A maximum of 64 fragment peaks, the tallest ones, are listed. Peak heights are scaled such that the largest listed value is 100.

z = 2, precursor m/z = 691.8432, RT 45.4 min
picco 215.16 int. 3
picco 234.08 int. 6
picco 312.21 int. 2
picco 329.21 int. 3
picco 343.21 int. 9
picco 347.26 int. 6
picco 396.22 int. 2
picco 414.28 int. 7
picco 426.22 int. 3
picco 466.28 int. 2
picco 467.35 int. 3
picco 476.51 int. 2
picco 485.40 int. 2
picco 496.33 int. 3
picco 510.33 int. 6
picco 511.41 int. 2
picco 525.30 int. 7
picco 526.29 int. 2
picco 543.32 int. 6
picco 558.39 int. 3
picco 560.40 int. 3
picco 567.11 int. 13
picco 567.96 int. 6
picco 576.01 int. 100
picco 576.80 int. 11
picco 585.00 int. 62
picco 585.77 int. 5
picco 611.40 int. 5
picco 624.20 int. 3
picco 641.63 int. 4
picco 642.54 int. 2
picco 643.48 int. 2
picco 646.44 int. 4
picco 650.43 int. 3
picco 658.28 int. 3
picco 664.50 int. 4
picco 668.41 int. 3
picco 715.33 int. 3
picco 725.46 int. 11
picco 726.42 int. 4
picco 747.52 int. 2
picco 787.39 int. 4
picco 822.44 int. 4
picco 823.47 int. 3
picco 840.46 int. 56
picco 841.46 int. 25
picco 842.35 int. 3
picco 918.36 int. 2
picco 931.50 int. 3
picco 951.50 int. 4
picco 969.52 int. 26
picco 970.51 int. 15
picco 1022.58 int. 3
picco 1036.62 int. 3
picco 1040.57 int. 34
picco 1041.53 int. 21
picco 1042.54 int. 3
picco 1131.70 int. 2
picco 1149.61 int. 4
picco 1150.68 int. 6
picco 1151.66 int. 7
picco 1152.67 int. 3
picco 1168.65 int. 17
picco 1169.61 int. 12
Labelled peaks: 234.08 is y2 +SK, 347.26 is y3 +L, 510.33 is y4 +Y, 611.40 is y5 +T, 668.41 is y6 +G, 725.46 is y7 +G, 840.46 is y8 +N[Deamidated], 969.52 is y9 +E, 485.40 is y9++, 1040.57 is y10 +A, 1168.65 is y11 +Q, 585.00 is y11++, 215.16 is b2 +TI, 343.21 is b3 +Q, 414.28 is b4 +A, 543.32 is b5 +E, 658.28 is b6 +N[Deamidated], 715.33 is b7 +G, 1036.62 is b10 +GTY, 1149.61 is b11 +L, 329.21 is y3-H2O, 650.43 is y6-H2O, 822.44 is y8-H2O, 951.50 is y9-H2O, 1022.58 is y10-H2O, 1150.68 is y11-H2O, 1151.66 is y11-NH3, 576.01 is y11-H2O++, 396.22 is b4-H2O, 525.30 is b5-H2O, 1131.70 is b11-H2O, 511.41 is y4 isotope, 726.42 is y7 isotope, 841.46 is y8 isotope, 970.51 is y9 isotope, 1041.53 is y10 isotope, 1152.67 is y11-NH3 isotope, 1169.61 is y11 isotope
Best match: TIQAEN[Deamidated]GGTYLSK
Confidence: 99%
Chemical formula: C59H95N15O23
Calculated mass: 1381.6725 Da
Share of listed intensity explained: 84%
Bonds covered: 10 of 12
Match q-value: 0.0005
Protein: Lppt protein (mhp384, Q600S0)
Species: Mesomycoplasma hyopneumoniae
Measured neutral mass: 1381.672 Da
Residues whose order the peaks leave open: T1-I2, S12-K13

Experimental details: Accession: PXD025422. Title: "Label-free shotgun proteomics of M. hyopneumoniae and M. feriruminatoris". The study's record names Mesomycoplasma hyopneumoniae 232 and Mycoplasma feriruminatoris. The sample: strain: 232; material: cells; medium: Hayflick medium without glucose with 0.5% sodium pyruvate; time: 48 h growth. Digest: trypsin. The spectra come from LTQ Orbitrap Velos, and fragmentation was by CID. Expect fragment mass errors of up to 0.5 m/z.